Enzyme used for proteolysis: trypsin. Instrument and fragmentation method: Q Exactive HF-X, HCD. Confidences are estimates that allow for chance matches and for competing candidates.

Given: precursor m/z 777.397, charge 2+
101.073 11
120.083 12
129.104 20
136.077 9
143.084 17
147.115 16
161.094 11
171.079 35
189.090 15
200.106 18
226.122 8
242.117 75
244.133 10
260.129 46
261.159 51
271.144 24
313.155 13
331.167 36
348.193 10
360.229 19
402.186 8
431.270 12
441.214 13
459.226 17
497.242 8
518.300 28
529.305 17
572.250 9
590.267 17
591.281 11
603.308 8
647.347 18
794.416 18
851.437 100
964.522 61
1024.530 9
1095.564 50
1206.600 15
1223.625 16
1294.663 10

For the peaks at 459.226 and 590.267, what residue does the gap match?
Taking the difference yields 131.041, in agreement with methionine (M), residue mass 131.040.

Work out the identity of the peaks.
147.115: y(1) +K, 261.159: y(2) +N, 360.229: y(3) +V, 431.270: y(4) +A, 518.300: y(5) +S, 647.347: y(6) +E, 794.416: y(7) +F, 851.437: y(8) +G, 964.522: y(9) +L, 1095.564: y(10) +M, 1223.625: y(11) +Q, 1294.663: y(12) +A, 189.090: b(2) +ST, 260.129: b(3) +A, 331.167: b(4) +A, 459.226: b(5) +Q, 590.267: b(6) +M, 129.104: y(1)-H2O, 244.133: y(2)-NH3, 1206.600: y(11)-NH3, 603.308: y(11)-H2O^2, 171.079: b(2)-H2O, 242.117: b(3)-H2O, 313.155: b(4)-H2O, 441.214: b(5)-H2O, 161.094: a(2), 143.084: int. AA, 200.106: int. AQ, 271.144: int. AAQ, 402.186: int. AAQM, 101.073: Imm-Q, 120.083: Imm-F

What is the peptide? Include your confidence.
STAAQMLGFESAVNK
Probability: 99%
Could also be: n/a

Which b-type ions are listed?
b2, b3, b4, b5 and b6.

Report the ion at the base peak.
The ion at m/z 851.437 is y(8), corresponding to the last 8 residues (GFESAVNK), charge 1+.

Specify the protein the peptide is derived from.
ParA family protein (RAK27_18570, A0AAW9K8Z1, Carnobacterium maltaromaticum), residues 19 to 33.